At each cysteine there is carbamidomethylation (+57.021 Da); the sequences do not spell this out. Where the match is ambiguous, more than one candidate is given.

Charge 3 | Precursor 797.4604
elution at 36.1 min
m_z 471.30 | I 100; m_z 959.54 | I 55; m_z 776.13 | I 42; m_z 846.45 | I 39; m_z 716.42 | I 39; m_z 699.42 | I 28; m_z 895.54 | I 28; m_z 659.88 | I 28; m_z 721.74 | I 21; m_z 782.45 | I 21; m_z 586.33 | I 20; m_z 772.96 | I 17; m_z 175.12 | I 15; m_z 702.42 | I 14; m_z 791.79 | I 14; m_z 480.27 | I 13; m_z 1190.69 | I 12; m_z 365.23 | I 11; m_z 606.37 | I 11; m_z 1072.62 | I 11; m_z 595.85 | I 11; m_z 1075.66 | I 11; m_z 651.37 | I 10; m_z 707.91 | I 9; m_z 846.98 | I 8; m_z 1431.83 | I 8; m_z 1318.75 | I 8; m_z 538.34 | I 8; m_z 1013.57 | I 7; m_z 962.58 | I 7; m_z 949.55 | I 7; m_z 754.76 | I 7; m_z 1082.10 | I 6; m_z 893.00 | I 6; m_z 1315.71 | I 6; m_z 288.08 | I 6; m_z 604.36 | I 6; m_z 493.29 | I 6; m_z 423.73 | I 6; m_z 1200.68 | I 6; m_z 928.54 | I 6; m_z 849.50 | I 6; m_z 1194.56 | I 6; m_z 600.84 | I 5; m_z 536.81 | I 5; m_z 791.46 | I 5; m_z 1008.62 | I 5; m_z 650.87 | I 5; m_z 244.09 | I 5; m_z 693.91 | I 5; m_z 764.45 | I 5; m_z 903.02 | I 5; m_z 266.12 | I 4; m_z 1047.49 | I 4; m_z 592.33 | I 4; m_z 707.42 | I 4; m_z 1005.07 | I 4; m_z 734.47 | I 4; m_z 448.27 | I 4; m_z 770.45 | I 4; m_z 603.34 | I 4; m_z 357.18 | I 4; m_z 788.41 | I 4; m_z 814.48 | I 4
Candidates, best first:
1) KVHQLKDLLDQILM[+15.9949]LDPAKR: confident
Molecular formula: C106H184N30O30S
Error: +3.3 ppm
Matched intensity: 91%
Cleavages seen: 17 of 19
Source protein: Serine/threonine-protein kinase PRP4 homolog (PRP4K, Q13523)
Precursor neutral mass: 2389.359 Da
Peak assignments:
175.12  y1
244.09  int DQ
266.12  int HQ
357.18  int LDQ
365.23  b3
423.73  y7++
448.27  y8-CH4SO++
471.30  y4
480.27  y8++
493.29  b4
536.81  y9++
538.34  b9++
586.33  y5
592.33  y10-NH3++
595.85  b10++
600.84  y10++
606.37  b5
650.87  b11-H2O++
651.37  b11-NH3++
659.88  b11++
699.42  y6
707.42  b12-H2O++
707.91  b12-NH3++
716.42  b12++
721.74  y18+++
734.47  b6
754.76  y19+++
764.45  b13-NH3++
772.96  b13++
776.13  prec-CH4SO+++
782.45  y7-CH4SO
791.46  prec-H2O+++
791.79  prec-NH3+++
846.45  y7
849.50  b7
893.00  y15++
895.54  y8-CH4SO
903.02  b15++
949.55  y16++
959.54  y8
962.58  b8
1005.07  y17-NH3++
1008.62  y9-CH4SO
1013.57  y17++
1072.62  y9
1075.66  b9
1082.10  y18++
1190.69  b10
1200.68  y10
1315.71  y11
1318.75  b11
1431.83  b12

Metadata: The sample was prepared from Homo sapiens. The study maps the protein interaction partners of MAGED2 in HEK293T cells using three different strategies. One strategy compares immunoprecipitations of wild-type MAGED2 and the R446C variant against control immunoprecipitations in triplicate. Experimental condition: strain: HEK293T; material: cells; treatment: control immunoprecipitation. Digestion of the proteins employed trypsin. For these spectra the fragmentation method was HCD.